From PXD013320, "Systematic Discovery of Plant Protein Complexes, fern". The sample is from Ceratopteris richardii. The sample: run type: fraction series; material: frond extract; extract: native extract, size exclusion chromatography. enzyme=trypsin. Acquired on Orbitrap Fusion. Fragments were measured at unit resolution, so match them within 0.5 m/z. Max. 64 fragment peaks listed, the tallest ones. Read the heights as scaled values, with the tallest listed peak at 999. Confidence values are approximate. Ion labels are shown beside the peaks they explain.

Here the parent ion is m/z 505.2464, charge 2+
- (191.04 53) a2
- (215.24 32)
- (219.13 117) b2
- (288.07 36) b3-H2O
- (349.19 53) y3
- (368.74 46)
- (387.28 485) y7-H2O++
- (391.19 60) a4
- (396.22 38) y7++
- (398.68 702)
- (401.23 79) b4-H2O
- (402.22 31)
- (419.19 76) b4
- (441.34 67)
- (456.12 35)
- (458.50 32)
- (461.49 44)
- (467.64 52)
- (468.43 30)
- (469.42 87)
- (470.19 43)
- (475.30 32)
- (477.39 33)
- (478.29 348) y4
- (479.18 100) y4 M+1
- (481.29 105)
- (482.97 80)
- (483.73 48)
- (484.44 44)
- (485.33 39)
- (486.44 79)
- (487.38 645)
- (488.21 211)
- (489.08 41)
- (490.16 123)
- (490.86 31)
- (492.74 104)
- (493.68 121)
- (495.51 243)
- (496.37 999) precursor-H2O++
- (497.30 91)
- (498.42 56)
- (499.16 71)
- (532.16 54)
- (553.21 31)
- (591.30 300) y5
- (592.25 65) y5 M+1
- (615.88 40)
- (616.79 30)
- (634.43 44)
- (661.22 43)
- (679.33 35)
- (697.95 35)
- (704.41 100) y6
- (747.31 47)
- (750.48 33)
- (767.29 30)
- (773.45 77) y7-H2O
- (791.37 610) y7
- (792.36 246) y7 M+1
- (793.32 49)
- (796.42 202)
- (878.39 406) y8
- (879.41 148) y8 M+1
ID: MSSLIESDK
Chance of being right: 99%
Other contenders: none close
Molecular formula: C41H72N10O17S
Precursor error: -1.5 ppm
Share of listed intensity explained: 52%
Backbone bonds with an ion: 6 of 8
Species: Ceratopteris richardii
Order not shown by the fragments: S7-K9